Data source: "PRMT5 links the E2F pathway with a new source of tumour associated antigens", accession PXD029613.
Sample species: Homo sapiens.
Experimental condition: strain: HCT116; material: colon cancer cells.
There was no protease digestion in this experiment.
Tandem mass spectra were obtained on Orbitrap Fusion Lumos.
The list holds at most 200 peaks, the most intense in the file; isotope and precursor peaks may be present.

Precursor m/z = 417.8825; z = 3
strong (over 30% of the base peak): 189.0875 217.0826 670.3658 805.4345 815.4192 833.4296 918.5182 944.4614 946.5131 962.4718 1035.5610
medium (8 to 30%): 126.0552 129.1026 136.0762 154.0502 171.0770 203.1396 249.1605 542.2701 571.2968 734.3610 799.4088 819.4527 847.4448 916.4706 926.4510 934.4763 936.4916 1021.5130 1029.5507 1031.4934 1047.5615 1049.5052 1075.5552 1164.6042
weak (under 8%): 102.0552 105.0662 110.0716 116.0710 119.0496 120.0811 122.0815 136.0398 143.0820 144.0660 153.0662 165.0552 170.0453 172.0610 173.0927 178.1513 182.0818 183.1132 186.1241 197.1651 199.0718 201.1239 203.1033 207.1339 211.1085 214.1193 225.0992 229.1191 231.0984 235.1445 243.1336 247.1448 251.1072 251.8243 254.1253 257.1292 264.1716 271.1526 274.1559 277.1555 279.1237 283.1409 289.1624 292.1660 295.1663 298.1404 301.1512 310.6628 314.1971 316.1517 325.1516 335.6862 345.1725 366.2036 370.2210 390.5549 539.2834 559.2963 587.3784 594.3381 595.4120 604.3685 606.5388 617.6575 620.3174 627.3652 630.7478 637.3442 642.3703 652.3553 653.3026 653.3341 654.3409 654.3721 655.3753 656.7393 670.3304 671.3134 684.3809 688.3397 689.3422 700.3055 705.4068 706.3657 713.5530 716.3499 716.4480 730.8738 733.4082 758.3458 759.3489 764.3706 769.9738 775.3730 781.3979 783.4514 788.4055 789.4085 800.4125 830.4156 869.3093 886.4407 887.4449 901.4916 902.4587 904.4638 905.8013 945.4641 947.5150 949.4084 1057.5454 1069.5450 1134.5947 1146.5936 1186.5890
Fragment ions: y2 (203.1396), y3 (366.2036), y8 (936.4916), y9 (1035.5610), y10 (1164.6042), b2 (217.0826), b3 (316.1517), b7 (758.3458), b8 (886.4407), b9 (1049.5052), y10-H2O (1146.5936), b2-H2O (199.0718), b3-H2O (298.1404), b9-H2O (1031.4934), a2 (189.0875), a9 (1021.5130), int. GDK (301.1512), int. VNR (370.2210), immonium E (102.0552), immonium Y (136.0762), b7 M+1 (759.3489), b8 M+1 (887.4449)
Assignment: SEVNRGDKYIA (confidence 99%)
PTMs: none
Calculated monoisotopic mass: 1250.6255 Da
Matched intensity: 25%
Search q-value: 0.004
Protein: Kinesin-1 heavy chain (KIF5B, P33176)
Location: 21-31
Species: Homo sapiens
Order not shown by the fragments: N4-D7, I10-A11